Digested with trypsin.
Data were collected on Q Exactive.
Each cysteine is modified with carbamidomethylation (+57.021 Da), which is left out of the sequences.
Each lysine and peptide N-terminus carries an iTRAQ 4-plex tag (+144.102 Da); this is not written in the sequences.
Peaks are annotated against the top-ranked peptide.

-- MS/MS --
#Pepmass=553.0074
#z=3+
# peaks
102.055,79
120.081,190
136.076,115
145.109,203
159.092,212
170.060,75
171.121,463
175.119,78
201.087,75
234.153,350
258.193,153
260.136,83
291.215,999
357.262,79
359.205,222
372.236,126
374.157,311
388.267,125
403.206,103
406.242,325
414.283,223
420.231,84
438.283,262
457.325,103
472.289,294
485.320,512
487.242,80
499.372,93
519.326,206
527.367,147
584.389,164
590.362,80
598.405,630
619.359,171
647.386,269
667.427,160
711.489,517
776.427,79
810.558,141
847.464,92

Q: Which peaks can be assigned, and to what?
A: {"291.215": "y1 +K", "406.242": "y2 +D", "519.326": "y3 +I", "590.362": "y4 +A", "647.386": "y5 +G", "776.427": "y6 +E", "847.464": "y7 +A", "258.193": "b1 +L", "372.236": "b2 +N", "485.320": "b3 +I", "598.405": "b4 +I", "711.489": "b5 +I", "810.558": "b6 +V", "457.325": "a3", "201.087": "AE internal", "102.055": "immonium E", "145.109": "intact tag"}

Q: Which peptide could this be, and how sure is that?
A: LNIIIVAEGAIDK
Reliability: 99%

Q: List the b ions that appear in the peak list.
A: b1, b2, b3, b4, b5 and b6.

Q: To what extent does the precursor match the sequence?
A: Since the calculated m/z is 553.0095, the error works out to -3.7 ppm.